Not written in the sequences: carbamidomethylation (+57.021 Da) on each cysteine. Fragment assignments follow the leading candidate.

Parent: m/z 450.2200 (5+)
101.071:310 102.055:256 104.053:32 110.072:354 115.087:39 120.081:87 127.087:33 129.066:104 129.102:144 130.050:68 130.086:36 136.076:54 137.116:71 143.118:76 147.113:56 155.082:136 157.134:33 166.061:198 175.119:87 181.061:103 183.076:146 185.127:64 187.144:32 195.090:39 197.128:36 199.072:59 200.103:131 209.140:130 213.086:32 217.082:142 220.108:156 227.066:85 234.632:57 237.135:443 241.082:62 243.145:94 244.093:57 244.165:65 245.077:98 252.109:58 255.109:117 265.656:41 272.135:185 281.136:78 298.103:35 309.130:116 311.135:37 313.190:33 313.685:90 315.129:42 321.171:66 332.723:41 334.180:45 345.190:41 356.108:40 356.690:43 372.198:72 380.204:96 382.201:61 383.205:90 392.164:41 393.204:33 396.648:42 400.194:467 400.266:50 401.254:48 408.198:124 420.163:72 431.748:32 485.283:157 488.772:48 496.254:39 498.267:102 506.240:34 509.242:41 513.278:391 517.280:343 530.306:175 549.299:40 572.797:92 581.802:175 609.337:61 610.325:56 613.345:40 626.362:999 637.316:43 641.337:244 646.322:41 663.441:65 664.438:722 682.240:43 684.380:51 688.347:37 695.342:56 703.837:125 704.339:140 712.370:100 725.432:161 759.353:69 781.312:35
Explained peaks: 101.071 (imm Q), 102.055 (imm E), 110.072 (imm H), 129.102 (y1-H2O), 130.086 (y1-NH3), 147.113 (y1), 197.128 (internal VP), 200.103 (internal QA), 209.140 (internal HV-CO), 217.082 (internal Q(deam)D-CO), 237.135 (internal HV), 244.093 (internal EGG), 244.165 (y2), 245.077 (internal Q(deam)D), 252.109 (internal GGH), 255.109 (b2-NH3), 272.135 (b2), 309.130 (internal GGGH), 313.685 (y5++), 321.171 (b5++), 345.190 (y10+++), 356.690 (b6++), 372.198 (a3), 383.205 (internal PER), 400.194 (b3), 400.266 (y3), 431.748 (y7++), 485.283 (a4), 488.772 (y9++), 496.254 (b4-NH3), 513.278 (b4), 517.280 (y10++), 572.797 (y11-H2O++), 581.802 (y11++), 609.337 (y5-NH3), 613.345 (a5), 626.362 (y5), 637.316 (y12-H2O++), 641.337 (b5), 646.322 (y12++), 684.380 (a6), 695.342 (b6-NH3), 703.837 (y13++), 704.339 (y13++ isotope), 712.370 (b6), 725.432 (y6), 759.353 (y14-H2O++)
Top candidate: DRQLQAQ(deam)DEEGGGHVPERPK
Confidence: 0.90
Runners-up: DRQLQAQDEEGGGHVPERPK as its M+1 isotope (prob. 0.10)
The 1 Da shift has two readings: isotope or deamidation.
Mods: deamidation on Q7
Chemical formula: C92H147N31O35
Calculated mass: 2246.0676 Da
Bonds covered: 16 of 19
Protein: Lymphocyte-specific protein 1 (LSP1, P33241)
Residues: 41-60
Organism: Homo sapiens
Measured neutral mass: 2246.064 Da
Order not shown by the fragments: D1-R2, P16-E17

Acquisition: Species sampled: Homo sapiens. Recorded for this sample: material: formalin-fixed paraffin-embedded tumor tissue; clinical group: diffuse large B-cell lymphoma; mixed: patient tumor and super-SILAC cell line standard; extract: tryptic peptides, strong anion exchange fractionation. Digestion enzyme: trypsin. Peptides were fragmented with HCD.